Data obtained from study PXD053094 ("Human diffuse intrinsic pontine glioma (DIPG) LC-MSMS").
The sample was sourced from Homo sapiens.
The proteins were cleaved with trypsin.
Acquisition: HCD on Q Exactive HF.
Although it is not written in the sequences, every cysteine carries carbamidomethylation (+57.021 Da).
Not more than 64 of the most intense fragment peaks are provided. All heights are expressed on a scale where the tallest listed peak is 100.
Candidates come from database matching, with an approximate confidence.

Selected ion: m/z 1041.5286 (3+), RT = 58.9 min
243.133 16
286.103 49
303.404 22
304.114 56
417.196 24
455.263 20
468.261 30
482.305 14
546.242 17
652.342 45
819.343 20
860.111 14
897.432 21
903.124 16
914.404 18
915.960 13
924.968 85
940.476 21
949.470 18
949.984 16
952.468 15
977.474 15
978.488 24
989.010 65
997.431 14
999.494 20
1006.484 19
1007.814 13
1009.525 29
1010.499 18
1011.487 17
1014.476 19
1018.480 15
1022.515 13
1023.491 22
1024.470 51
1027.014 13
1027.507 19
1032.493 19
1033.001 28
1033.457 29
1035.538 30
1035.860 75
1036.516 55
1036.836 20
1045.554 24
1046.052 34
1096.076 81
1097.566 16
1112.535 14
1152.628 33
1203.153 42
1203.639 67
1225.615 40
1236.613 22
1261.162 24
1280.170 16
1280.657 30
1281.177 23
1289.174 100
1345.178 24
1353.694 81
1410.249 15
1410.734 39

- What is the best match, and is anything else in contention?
  #1 SSELEGDTITLKPRPSADLTNSSAPSPSHK - 0.99

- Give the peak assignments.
  int EL at 243.133; b3-H2O at 286.103; b3 at 304.114; b4 at 417.196; y4 at 468.261; b5 at 546.242; y6 at 652.342; b8 at 819.343; y9 at 897.432; b9-H2O at 914.404; y18-H2O^2+ at 915.960; y18^2+ at 924.968; b18-H2O^2+ at 940.476; b18^2+ at 949.470; y19^2+ at 989.010; y10 at 1011.487; b10 at 1033.457; parent-H2O^3+ at 1035.538; parent-NH3^3+ at 1035.860; y20^2+ at 1045.554; y20^2+ iso1 at 1046.052; y21^2+ at 1096.076; y11 at 1112.535; y22^2+ at 1152.628; y23^2+ at 1203.153; y12 at 1225.615; y25-H2O^2+ at 1280.170; y25-NH3^2+ at 1280.657; y25^2+ at 1289.174; y26-NH3^2+ at 1345.178; y26^2+ at 1353.694; y27^2+ at 1410.249

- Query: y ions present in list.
  y4, y6, y9, y10, y11, y12, y18, y19, y20, y21, y22, y23, y25, y26 and y27.

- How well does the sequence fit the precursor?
  Using the theoretical m/z of 1041.5249, one obtains an error of +3.6 ppm.

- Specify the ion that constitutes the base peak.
  m/z 1289.174 corresponds to y25^2+, i.e. the last 25 residues (GDTITLKPRPSADLTNSSAPSPSHK), charge 2+.

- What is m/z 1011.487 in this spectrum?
  For m/z 1011.487, the assignment is y10: the last 10 residues (NSSAPSPSHK), charge 1+.